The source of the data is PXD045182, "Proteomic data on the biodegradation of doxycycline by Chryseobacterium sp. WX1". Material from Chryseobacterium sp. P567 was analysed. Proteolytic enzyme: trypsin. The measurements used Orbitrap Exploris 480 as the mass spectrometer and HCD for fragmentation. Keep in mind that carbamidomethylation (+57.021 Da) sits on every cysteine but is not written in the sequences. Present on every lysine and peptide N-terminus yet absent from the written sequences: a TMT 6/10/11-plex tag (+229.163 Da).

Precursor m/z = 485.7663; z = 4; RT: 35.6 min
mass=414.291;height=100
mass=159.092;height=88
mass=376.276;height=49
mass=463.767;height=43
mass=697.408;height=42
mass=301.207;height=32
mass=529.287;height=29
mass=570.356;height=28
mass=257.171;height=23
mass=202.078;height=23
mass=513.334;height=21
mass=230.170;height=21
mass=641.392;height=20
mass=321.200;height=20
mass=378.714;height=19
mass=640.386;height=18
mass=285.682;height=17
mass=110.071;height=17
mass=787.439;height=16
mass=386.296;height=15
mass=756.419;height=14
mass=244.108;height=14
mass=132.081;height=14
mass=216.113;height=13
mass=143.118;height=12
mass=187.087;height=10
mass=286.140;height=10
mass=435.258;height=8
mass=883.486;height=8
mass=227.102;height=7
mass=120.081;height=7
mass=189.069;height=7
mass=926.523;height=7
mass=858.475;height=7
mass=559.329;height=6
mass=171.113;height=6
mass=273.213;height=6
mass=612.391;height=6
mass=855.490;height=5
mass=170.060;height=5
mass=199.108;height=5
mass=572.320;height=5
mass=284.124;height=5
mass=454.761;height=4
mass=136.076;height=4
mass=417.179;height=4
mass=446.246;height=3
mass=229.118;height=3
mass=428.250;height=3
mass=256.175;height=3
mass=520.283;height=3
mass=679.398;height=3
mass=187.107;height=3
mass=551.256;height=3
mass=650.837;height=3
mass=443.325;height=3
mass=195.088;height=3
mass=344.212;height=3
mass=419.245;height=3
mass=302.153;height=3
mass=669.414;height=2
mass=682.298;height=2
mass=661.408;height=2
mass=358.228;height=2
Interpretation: AIPEGWMGLDAGHK
Confidence: 99%
Alternative assignments: nothing close
Chemical formula: C82[13C]8H140N20[15N]2O23S; Calculated mass: 1939.0391 Da; Share of listed intensity explained: 86%; Cleavages seen: 12 of 13; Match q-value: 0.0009; Observed mass: 1939.036 Da; Cleavage: one end was not made by the enzyme; Residues the ladder does not order: P3-E4
Explained peaks: 376.276: y1, 513.334: y2, 257.171: y2^2, 570.356: y3, 285.682: y3^2, 641.392: y4, 321.200: y4^2, 756.419: y5, 378.714: y5^2, 435.258: y6^2, 926.523: y7, 463.767: y7^2, 529.287: y8^2, 650.837: y10^2, 301.207: b1, 414.291: b2, 640.386: b4, 697.408: b5, 883.486: b6, 454.761: y7-18^2, 520.283: y8-18^2, 679.398: b5-18, 273.213: a1, 386.296: a2, 612.391: a4, 669.414: a5, 855.490: a6, 143.118: int(GL-28), 171.113: int(GL), 189.069: int(MG), 195.088: int(GH), 199.108: int(PE-28), 216.113: int(GW-28), 227.102: int(PE), 229.118: int(LD), 244.108: int(GW), 284.124: int(PEG), 286.140: int(GLD), 302.153: int(MGL), 417.179: int(MGLD), 110.071: H immonium, 159.092: W immonium, 230.170: whole tag